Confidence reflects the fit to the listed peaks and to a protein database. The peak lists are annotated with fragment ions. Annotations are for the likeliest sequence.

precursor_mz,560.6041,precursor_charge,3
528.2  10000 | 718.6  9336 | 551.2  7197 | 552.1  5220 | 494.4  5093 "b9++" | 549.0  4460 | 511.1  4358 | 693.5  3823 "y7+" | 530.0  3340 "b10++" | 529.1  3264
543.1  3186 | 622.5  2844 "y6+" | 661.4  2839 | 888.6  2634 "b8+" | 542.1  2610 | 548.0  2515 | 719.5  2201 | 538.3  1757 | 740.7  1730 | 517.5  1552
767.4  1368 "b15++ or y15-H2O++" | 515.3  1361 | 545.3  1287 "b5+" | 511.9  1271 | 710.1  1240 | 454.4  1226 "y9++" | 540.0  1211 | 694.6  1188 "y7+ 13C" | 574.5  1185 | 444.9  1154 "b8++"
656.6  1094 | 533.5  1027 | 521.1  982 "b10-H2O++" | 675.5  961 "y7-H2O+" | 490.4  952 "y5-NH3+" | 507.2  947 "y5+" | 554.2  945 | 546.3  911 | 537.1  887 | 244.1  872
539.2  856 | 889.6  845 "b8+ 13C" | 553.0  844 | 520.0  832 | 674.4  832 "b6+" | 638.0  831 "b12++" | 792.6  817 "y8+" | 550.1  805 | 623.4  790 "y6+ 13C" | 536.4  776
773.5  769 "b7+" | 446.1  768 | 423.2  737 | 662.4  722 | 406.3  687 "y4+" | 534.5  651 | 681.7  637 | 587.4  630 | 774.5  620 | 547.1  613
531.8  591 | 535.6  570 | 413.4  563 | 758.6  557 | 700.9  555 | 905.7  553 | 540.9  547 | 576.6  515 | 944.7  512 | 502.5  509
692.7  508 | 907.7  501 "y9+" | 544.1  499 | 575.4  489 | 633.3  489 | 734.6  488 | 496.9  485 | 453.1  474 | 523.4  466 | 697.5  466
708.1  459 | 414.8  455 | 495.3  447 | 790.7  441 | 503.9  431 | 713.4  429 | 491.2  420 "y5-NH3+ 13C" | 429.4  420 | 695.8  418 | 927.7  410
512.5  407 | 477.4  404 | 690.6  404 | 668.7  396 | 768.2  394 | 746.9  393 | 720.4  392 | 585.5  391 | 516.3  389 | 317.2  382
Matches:
- KAEDTEVDVADTSATK 0.99
PTMs: none
Theoretical neutral mass: 1678.7897 Da
Matched intensity: 25%
Cleavages seen: 8 of 15
Residues whose order the peaks leave open: K1-T5, S13-K16

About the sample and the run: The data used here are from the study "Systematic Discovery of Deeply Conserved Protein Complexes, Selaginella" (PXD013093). The sample material stems from Selaginella moellendorffii. Sample conditions: run type: fraction series; material: green tissue; extract: native protein extract, size exclusion chromatography; fraction: SEC fraction 12. enzyme=trypsin. MS/MS acquired on Orbitrap Fusion Lumos. Fragment m/z values are accurate only to about 0.5.